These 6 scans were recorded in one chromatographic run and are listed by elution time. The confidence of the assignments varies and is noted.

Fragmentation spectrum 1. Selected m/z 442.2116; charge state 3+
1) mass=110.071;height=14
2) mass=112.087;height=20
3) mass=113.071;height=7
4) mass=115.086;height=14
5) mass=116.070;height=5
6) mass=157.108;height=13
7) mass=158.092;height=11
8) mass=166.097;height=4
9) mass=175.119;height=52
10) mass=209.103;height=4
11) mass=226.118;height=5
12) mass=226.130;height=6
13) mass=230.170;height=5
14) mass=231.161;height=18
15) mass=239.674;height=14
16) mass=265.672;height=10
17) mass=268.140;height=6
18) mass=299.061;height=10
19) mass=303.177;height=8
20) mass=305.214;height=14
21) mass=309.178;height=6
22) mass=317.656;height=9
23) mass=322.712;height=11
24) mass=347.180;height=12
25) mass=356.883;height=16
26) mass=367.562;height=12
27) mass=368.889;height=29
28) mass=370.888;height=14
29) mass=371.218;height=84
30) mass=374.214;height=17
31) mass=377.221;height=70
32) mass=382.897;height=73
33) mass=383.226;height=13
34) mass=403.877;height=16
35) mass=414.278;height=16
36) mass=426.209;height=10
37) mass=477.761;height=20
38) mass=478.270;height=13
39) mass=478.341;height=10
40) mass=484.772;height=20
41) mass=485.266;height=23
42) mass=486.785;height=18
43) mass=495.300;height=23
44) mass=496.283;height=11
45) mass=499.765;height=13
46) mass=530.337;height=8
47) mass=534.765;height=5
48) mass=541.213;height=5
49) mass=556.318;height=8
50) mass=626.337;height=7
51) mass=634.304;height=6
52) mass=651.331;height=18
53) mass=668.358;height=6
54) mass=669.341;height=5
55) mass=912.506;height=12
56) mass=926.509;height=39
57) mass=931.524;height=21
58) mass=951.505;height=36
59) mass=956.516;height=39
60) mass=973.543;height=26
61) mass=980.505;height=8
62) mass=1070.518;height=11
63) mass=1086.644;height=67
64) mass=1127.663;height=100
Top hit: [TMTpro]-RS[Phospho]RS[Phospho]AQR
Confidence: probable
Bonds covered: 5 of 6
Annotated peaks:
| m/z | ion |
|---|---|
| 112.087 | immonium R-NH3 |
| 157.108 | y1-H2O |
| 158.092 | y1-NH3 |
| 175.119 | y1 |
| 231.161 | b1++ |
| 265.672 | b2-H3PO4++ |
| 303.177 | y2 |
| 305.214 | whole tag |
| 374.214 | y3 |
| 530.337 | b2-H3PO4 |
| 541.213 | y4 |

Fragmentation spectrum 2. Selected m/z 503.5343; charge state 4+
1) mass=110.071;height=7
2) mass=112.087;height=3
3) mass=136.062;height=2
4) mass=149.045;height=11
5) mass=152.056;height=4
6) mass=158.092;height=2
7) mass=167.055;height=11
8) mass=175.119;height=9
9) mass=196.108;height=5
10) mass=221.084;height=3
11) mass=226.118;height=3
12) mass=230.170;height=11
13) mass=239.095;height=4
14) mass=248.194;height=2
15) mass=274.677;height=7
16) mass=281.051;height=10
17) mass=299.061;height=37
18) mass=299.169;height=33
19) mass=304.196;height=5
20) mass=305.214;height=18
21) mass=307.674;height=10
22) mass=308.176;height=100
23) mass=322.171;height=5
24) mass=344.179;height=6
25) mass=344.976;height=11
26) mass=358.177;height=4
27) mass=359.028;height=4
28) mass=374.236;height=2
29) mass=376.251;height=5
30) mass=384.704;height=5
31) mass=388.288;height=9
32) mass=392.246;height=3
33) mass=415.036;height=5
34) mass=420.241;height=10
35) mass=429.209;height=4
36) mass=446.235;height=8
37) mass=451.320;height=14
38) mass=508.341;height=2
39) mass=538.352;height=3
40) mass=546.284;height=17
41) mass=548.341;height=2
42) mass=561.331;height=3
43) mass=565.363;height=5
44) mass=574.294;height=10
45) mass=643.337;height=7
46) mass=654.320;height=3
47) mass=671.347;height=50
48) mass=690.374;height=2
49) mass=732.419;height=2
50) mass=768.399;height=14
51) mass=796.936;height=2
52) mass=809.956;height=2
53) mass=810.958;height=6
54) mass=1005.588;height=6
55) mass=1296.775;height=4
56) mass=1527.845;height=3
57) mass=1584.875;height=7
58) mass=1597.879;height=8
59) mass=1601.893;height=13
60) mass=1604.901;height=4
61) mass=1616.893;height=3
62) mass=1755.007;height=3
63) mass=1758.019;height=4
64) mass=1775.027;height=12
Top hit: [TMTpro]-SRS[Phospho]PSK[TMTpro]DNK[TMTpro]
Confidence: probable
Bonds covered: 5 of 8
Annotated peaks:
| m/z | ion |
|---|---|
| 112.087 | immonium R-NH3 |
| 274.677 | b2++ |
| 305.214 | whole tag |
| 358.177 | b3++ |
| 392.246 | b1 |
| 451.320 | y1 |
| 548.341 | b2 |
| 565.363 | y2 |
| 1296.775 | y6 |

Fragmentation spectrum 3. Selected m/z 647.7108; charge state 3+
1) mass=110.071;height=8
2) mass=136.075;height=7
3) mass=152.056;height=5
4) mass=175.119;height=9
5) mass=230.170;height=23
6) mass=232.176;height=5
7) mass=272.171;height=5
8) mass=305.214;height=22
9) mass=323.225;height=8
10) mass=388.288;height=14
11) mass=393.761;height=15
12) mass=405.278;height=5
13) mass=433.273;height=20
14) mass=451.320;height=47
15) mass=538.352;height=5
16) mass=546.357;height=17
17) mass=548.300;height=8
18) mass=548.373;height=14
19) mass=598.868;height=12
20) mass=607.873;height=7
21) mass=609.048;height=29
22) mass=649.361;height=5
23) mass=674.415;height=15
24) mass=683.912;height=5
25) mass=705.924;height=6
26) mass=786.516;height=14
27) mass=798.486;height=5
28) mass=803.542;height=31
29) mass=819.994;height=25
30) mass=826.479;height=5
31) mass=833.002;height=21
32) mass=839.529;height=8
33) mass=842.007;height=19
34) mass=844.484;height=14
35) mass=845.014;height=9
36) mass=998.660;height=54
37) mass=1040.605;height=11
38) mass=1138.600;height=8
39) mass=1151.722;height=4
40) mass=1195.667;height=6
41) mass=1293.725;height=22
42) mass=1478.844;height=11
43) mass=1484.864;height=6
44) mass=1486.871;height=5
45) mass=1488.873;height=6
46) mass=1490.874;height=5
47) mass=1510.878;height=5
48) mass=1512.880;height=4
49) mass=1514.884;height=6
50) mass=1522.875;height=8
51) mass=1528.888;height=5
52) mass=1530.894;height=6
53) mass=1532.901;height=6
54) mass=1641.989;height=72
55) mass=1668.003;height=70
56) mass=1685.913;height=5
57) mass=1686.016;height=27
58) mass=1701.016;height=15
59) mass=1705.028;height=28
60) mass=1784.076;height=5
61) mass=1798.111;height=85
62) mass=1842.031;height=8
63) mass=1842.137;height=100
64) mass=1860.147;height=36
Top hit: [TMTpro]-QIQTS[Phospho]PVPVRK[TMTpro]
Confidence: likely
Other possibilities: [TMTpro]-QIQT[Phospho]SPVPVRK[TMTpro], unlikely
Annotated peaks for the leading candidate:
| m/z | ion |
|---|---|
| 305.214 | whole tag |
| 393.761 | y4-NH3++ |
| 405.278 | a1 |
| 433.273 | b1 |
| 451.320 | y1 |
| 546.357 | b2 |
| 674.415 | b3 |
| 786.516 | y4-NH3 |
| 803.542 | y4 |
| 844.484 | b5-H3PO4 |
| 1040.605 | b7-H3PO4 |

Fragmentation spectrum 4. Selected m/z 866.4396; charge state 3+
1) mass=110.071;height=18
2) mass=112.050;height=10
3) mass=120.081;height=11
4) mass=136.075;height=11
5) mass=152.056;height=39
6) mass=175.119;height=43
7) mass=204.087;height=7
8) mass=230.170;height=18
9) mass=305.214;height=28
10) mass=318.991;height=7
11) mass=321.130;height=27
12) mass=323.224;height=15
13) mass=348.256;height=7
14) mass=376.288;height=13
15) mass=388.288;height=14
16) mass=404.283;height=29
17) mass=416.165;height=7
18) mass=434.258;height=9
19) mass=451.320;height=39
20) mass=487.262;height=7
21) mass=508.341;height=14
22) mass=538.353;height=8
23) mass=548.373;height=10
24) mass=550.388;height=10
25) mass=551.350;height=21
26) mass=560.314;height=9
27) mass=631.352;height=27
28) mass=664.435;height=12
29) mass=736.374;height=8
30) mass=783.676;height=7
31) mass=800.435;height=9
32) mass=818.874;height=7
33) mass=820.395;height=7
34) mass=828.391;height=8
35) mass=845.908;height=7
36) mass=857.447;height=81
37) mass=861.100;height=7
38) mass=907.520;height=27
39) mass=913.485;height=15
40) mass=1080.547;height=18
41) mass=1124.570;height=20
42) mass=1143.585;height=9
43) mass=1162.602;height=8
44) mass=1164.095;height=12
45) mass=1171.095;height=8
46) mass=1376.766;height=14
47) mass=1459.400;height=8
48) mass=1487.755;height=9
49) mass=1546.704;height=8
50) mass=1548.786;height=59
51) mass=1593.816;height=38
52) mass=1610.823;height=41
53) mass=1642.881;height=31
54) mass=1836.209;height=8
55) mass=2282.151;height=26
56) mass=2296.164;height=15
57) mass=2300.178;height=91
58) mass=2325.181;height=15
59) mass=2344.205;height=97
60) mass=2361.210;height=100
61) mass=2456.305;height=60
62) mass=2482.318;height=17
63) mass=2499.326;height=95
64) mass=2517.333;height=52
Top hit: [TMTpro]-VFLQDNPTRPTS[Phospho]PEAGNTLR
Confidence: likely
Other possibilities: [TMTpro]-VFLQDNPTRPT[Phospho]SPEAGNTLR, unlikely
Annotated peaks for the leading candidate:
| m/z | ion |
|---|---|
| 120.081 | immonium F |
| 175.119 | y1 |
| 305.214 | whole tag |
| 376.288 | a1 |
| 404.283 | b1 |
| 551.350 | b2 |
| 560.314 | y5 |
| 631.352 | y6 |
| 664.435 | b3 |
| 857.447 | y8 |
| 907.520 | b5 |
| 1124.570 | y11-H3PO4 |
| 1642.881 | b12-H3PO4 |

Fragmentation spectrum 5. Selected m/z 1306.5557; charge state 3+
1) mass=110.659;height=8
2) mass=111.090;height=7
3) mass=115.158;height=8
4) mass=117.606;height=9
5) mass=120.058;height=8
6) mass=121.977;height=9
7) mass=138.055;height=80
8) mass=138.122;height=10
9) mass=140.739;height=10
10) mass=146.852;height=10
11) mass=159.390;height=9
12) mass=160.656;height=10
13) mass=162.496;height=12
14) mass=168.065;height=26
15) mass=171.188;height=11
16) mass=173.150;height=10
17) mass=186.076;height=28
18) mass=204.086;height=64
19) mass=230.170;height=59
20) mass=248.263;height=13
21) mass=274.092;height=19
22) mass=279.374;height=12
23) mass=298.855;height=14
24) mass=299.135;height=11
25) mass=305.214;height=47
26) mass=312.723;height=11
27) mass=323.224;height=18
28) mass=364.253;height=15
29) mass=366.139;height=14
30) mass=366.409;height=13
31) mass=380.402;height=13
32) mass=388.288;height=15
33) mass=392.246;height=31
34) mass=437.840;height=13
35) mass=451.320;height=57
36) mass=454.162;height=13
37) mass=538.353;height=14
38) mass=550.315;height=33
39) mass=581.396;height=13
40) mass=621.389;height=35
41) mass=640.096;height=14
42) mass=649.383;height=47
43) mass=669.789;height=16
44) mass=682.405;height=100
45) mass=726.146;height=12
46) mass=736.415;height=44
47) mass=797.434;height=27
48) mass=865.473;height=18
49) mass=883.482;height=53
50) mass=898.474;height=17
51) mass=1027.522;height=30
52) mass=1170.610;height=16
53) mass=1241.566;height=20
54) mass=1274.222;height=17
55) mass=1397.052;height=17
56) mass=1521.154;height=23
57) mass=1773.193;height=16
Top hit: [TMTpro]-STGVSFWTQDS[Phospho]DENEQERQS[Phospho]DTEDGSSK[TMTpro]
Confidence: likely
Other possibilities: [TMTpro]-STGVSFWT[Phospho]QDS[Phospho]DENEQERQSDTEDGSSK[TMTpro], unlikely
Annotated peaks for the leading candidate:
| m/z | ion |
|---|---|
| 305.214 | whole tag |
| 364.253 | a1 |
| 392.246 | b1 |
| 451.320 | y1 |
| 538.353 | y2 |
| 550.315 | b3 |
| 621.389 | a4 |
| 649.383 | b4 |
| 682.405 | y4 |
| 736.415 | b5 |
| 797.434 | y5 |
| 865.473 | b6-H2O |
| 883.482 | b6 |
| 1027.522 | y7 |
| 1170.610 | b8 |

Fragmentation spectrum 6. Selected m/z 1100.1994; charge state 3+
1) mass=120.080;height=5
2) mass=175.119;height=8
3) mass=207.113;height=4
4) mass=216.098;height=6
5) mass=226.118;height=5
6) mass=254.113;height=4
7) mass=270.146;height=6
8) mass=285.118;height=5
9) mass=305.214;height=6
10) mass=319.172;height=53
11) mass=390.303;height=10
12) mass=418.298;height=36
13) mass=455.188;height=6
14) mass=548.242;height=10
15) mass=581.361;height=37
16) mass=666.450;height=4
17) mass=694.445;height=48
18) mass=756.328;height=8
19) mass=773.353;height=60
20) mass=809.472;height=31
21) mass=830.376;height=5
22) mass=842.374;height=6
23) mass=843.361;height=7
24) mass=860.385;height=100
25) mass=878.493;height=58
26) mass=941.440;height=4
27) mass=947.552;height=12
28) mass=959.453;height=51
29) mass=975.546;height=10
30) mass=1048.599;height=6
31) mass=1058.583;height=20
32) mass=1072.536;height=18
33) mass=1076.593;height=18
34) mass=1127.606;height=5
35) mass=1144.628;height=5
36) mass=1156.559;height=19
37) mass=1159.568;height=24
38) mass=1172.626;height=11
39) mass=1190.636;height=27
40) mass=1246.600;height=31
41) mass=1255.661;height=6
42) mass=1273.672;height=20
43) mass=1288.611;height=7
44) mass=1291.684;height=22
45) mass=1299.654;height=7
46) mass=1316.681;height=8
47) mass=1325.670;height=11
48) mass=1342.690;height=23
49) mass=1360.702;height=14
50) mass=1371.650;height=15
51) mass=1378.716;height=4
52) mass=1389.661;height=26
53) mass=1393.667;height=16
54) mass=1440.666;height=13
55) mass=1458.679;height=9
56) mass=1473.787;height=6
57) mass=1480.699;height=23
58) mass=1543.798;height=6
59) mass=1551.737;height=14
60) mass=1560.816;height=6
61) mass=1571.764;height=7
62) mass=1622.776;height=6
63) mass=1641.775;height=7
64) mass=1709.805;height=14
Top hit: [TMTpro]-IYIDS[Phospho]PTNTSISAASFSSLVSPQGGDGSR
Confidence: confident
Bonds covered: 20 of 28
Annotated peaks:
| m/z | ion |
|---|---|
| 120.080 | immonium F |
| 175.119 | y1 |
| 216.098 | int(TN) |
| 226.118 | int(PQ) |
| 305.214 | whole tag |
| 319.172 | y3 |
| 390.303 | a1 |
| 418.298 | b1 |
| 455.188 | int(PQGGD) |
| 548.242 | y6 |
| 581.361 | b2 |
| 666.450 | a3 |
| 694.445 | b3 |
| 756.328 | y8-NH3 |
| 773.353 | y8 |
| 809.472 | b4 |
| 842.374 | y9-H2O |
| 843.361 | y9-NH3 |
| 860.385 | y9 |
| 878.493 | b5-H3PO4 |
| 941.440 | y10-H2O |
| 959.453 | y10 |
| 975.546 | b6-H3PO4 |
| 1072.536 | y11 |
| 1076.593 | b7-H3PO4 |
| 1156.559 | b7-H2O |
| 1159.568 | y12 |
| 1190.636 | b8-H3PO4 |
| 1246.600 | y13 |
| 1288.611 | b8 |
| 1291.684 | b9-H3PO4 |
| 1371.650 | b9-H2O |
| 1378.716 | b10-H3PO4 |
| 1389.661 | b9 |
| 1393.667 | y14 |
| 1458.679 | b10-H2O |
| 1480.699 | y15 |
| 1551.737 | y16 |
| 1571.764 | b11-H2O |
| 1622.776 | y17 |
| 1709.805 | y18 |

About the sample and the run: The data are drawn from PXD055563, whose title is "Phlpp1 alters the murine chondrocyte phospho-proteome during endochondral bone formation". The sample material stems from Mus musculus. Experimental condition: material: chondrocytes; extract: phosphopeptide enriched (Fe-NTA); fraction: 04. The proteins were cleaved with trypsin. Source instrument: Orbitrap Fusion Lumos.